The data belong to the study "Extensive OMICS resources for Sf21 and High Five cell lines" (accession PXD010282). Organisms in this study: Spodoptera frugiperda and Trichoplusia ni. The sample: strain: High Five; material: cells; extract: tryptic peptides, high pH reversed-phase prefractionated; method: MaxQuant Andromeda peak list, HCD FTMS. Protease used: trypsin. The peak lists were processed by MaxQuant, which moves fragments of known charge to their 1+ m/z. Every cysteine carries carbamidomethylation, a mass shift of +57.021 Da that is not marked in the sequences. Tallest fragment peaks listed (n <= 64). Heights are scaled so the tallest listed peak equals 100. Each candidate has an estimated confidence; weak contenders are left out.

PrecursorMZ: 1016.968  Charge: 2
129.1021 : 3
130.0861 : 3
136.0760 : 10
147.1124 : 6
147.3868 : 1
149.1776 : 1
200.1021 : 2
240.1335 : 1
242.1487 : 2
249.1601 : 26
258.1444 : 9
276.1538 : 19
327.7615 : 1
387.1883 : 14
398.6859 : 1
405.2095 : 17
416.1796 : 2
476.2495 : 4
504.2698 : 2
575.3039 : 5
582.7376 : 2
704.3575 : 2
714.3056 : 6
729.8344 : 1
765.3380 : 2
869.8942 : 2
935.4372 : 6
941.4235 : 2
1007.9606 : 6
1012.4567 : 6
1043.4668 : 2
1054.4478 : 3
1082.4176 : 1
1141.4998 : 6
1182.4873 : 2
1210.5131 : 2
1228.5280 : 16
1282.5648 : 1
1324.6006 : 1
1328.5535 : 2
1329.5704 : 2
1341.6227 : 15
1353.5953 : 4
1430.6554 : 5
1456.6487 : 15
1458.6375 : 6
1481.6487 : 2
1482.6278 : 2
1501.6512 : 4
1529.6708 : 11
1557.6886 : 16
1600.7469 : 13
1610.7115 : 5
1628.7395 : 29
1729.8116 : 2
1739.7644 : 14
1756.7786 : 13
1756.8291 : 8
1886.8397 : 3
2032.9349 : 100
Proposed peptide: YIQATDLSEASQEAVEEK + a sodium ion in place of a proton (+21.982 Da) (site open) - 90%
Neutral mass: 2031.921 Da
Fragment annotation:
p: 2032.9349
b15: 1628.7395
a2: 249.1601
y2: 276.1538
b3: 405.2095
y14: 1557.6886
y11: 1228.5280
y13: 1456.6487
y12: 1341.6227
b16-18: 1739.7644
y3-18: 387.1883
y16: 1756.7786
a15: 1600.7469
b14: 1529.6708
imm Y: 136.0760
y2-18: 258.1444
p-18^2: 1007.9606
y17^2: 935.4372
b13: 1458.6375
y1: 147.1124
y10: 1141.4998
y5: 575.3039
b15-18: 1610.7115
b4: 476.2495
y1-17: 130.0861
b17: 1886.8397
y1-18: 129.1021
y4: 504.2698
b9: 1043.4668
y16-18^2: 869.8942
int QA: 200.1021
y11-18: 1210.5131
int IQ: 242.1487
int QATD: 416.1796
y12-17: 1324.6006